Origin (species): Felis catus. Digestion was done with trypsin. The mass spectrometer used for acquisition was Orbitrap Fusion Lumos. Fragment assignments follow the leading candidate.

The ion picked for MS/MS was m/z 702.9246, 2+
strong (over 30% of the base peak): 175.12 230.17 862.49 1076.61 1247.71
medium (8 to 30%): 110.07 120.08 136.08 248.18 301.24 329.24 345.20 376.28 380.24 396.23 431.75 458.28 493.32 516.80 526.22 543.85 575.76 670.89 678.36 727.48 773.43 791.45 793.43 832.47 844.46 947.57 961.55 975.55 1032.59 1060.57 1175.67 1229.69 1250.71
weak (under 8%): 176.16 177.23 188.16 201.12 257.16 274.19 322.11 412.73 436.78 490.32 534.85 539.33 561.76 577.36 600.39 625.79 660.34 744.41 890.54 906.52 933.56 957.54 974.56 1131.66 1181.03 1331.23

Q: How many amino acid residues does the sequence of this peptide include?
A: Number of residues: 11.

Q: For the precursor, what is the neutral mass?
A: Multiplying (m/z − 1.00728) by 2 gives a neutral mass of 1403.835 Da.

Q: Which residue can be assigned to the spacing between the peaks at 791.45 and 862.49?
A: Taking the difference yields 71.04, in agreement with alanine (A), residue mass 71.04.

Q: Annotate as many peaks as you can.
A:
175.12,y(1) +R
274.19,y(2) +V
727.48,y(7)
890.54,y(8) +Y
947.57,y(9) +G
1076.61,y(10) +E
329.24,b(1) +[+229.1629]-V
458.28,b(2) +E
678.36,b(4) +GY
791.45,b(5) +L
862.49,b(6) +A
961.55,b(7) +V
1032.59,b(8) +A
1131.66,b(9) +V
257.16,y(2)-NH3
773.43,b(5)-H2O
301.24,a(1)
933.56,a(7)
136.08,imm(Y)
230.17,tag ion

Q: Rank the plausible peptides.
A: [+229.1629]-VEGYLAVAVVR - very high, 99%

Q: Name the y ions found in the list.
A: y1, y2, y7, y8, y9 and y10.

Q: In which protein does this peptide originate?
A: Lactotransferrin (LTF, A0ABI7ZHK1), residues 449 to 459.

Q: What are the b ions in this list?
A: b1, b2, b4, b5, b6, b7, b8 and b9.